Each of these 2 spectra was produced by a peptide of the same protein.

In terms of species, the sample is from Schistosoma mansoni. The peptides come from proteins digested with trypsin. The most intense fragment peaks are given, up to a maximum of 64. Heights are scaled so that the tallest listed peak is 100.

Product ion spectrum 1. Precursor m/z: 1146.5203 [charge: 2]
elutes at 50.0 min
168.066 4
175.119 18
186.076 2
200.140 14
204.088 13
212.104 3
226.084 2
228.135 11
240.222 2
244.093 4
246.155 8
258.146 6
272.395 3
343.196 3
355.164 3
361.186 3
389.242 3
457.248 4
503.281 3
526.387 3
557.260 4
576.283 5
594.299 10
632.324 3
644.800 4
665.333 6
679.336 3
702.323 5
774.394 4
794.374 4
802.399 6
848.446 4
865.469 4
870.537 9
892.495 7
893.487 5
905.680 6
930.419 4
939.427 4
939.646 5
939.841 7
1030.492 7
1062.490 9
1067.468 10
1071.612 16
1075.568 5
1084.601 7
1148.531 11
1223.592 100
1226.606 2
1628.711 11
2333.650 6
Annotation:
mz,ion
389.24,y3
503.28,y4
632.32,y5
228.14,b2
457.25,b4
594.30,b5
665.33,b6
802.40,b7
1030.49,b9
644.80,b11²⁺
258.15,y2-H2O
576.28,b5-H2O
200.14,a2
343.20,int(IQT)
Peptide call: NIQTHAHLDEENEEENLEK
Posterior probability: 99%
Competing matches: none close

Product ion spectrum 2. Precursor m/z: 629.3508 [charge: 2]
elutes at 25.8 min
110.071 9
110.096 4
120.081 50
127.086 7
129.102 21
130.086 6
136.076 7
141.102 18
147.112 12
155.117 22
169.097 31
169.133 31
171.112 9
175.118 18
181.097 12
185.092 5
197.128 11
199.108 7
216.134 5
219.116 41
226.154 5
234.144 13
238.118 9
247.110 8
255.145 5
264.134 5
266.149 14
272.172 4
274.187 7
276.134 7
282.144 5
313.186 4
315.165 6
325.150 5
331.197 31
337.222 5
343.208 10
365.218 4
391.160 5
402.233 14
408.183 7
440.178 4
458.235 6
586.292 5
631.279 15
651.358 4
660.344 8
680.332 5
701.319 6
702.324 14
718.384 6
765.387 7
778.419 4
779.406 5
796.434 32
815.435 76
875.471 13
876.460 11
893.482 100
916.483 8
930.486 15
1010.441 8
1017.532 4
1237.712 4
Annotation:
mz,ion
147.11,y1
234.14,y2
586.29,y5
796.43,y7
893.48,y8
169.10,b2
266.15,b3
365.22,b4
129.10,y1-H2O
130.09,y1-NH3
216.13,y2-H2O
778.42,y7-H2O
779.41,y7-NH3
875.47,y8-H2O
876.46,y8-NH3
141.10,a2
337.22,a4
660.34,int(PPITNH)
110.07,imm. H
Peptide call: PAPVPPITNHSK
Posterior probability: 99%
Competing matches: none close

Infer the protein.
Erythrocyte membrane protein, putative (A0A5K4F7L8).